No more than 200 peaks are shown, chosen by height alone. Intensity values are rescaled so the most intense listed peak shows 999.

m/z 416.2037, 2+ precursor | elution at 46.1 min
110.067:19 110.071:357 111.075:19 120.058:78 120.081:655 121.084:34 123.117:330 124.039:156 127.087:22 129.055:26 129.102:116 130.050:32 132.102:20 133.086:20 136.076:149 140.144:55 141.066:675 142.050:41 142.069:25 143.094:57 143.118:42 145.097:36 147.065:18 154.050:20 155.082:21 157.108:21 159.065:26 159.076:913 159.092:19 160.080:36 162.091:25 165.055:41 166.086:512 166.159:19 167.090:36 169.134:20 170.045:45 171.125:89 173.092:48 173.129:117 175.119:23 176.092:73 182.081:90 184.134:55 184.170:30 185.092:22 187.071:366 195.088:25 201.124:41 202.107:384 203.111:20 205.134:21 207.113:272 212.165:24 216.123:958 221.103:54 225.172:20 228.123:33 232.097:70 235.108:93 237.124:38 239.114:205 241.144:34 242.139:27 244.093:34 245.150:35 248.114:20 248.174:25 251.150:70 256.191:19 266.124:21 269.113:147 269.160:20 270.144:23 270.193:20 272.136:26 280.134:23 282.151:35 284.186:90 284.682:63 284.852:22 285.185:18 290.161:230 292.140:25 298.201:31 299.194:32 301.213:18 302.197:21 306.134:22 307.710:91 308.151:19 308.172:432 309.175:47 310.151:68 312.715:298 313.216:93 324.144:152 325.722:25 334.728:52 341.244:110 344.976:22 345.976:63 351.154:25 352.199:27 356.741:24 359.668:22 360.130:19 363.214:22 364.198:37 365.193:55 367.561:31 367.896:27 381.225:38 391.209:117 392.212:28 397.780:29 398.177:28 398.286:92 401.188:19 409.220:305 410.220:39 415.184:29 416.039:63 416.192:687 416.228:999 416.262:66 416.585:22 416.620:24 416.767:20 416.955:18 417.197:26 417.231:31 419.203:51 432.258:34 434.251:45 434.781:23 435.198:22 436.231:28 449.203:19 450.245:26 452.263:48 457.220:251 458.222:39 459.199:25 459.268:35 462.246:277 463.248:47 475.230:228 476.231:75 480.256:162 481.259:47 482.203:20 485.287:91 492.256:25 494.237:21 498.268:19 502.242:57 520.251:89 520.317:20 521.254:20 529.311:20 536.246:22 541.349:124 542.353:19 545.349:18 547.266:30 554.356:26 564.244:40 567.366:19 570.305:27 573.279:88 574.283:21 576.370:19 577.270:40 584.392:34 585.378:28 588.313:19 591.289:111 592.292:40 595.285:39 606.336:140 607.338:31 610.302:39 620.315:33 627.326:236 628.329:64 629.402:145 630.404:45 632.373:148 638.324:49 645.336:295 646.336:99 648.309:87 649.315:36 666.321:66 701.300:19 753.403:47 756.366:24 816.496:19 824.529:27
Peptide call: GEGIHTAF (confidence 0.95)
Modified residues: none | Theoretical neutral mass: 830.3923 Da | Mass error: +0.7 ppm | Bond coverage: 6 of 7 | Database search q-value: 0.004 | Source protein: Carbamoyl-phosphate synthase [ammonia], mitochondrial (CPS1, P31327) | Measured neutral mass: 830.393 Da
Matched peaks: a2+ at 159.076, F immonium at 120.081, y1+ at 166.086, int(GIH) at 308.172, b2+ at 187.071, H immonium at 110.071, int(GIHT) at 409.220, y6+ at 645.336, y4-H2O+ at 457.220, y6-H2O+ at 627.326, y4+ at 475.230, y6+ isotope at 646.336, b7-H2O+ at 648.309, y4+ isotope at 476.231, int(HTA) at 310.151, b7+ at 666.321, y6-H2O+ isotope at 628.329, a7+ at 638.324, int(GIH) isotope at 309.175, b6-H2O+ at 577.270, y4-H2O+ isotope at 458.222, int(GIHT) isotope at 410.220, b6+ at 595.285, y2+ at 237.124, y1+ isotope at 167.090, b7-H2O+ isotope at 649.315, a2+ isotope at 160.080, F immonium isotope at 121.084, b3+ at 244.093, y5-H2O+ at 570.305, int(IHT) at 352.199, int(HTA-H2O) at 292.140, y7-H2O+ at 756.366, b5+ at 494.237, H immonium isotope at 111.075, y5+ at 588.313

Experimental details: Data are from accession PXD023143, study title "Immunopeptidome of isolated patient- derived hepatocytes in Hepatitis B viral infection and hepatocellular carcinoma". Taxonomy: Homo sapiens. No digest: the peptides were measured without adding a protease. Instrument and fragmentation method: Orbitrap Fusion Lumos, HCD.